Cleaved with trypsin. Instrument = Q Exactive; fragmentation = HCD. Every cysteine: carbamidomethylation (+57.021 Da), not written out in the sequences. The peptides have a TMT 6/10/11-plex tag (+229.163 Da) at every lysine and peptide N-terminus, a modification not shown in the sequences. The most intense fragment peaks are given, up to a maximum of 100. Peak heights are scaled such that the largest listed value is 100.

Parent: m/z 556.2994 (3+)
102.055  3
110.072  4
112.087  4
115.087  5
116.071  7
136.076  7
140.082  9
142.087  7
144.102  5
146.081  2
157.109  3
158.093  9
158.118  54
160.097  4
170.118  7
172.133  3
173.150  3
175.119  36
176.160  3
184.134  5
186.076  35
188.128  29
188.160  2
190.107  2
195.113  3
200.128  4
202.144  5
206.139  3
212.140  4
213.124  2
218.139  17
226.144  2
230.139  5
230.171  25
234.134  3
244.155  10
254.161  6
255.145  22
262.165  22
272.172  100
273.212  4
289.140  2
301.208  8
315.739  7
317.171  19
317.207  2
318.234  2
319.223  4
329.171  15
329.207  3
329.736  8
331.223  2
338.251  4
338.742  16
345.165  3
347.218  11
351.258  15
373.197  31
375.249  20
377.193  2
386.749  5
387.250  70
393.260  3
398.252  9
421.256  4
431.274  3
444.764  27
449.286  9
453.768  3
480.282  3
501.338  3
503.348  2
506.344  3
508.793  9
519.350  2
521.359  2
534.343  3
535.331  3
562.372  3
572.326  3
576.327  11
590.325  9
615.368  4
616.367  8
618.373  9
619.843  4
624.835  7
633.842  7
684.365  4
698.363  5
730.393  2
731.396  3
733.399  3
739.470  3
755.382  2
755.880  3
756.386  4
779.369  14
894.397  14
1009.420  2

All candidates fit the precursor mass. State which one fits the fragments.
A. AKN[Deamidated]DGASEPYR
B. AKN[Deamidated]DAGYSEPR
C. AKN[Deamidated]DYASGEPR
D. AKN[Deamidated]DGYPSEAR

B

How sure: very strong, 99%
Annotated peaks:
175.119  y1 +R
272.172  y2 +P
779.369  y7
894.397  y8 +D
1009.420  y9 +N[Deamidated]
301.208  b1 +A
329.736  b2++ +K
387.250  b3++ +N[Deamidated]
444.764  b4++ +D
480.282  b5++ +A
508.793  b6++ +G
590.325  b7++ +Y
633.842  b8++ +S
698.363  b9++ +E
157.109  y1-H2O
158.093  y1-NH3
254.161  y2-H2O
255.145  y2-NH3
624.835  b8-H2O++
273.212  a1
102.055  immonium E
112.087  immonium R-NH3
136.076  immonium Y
230.171  cleaved tag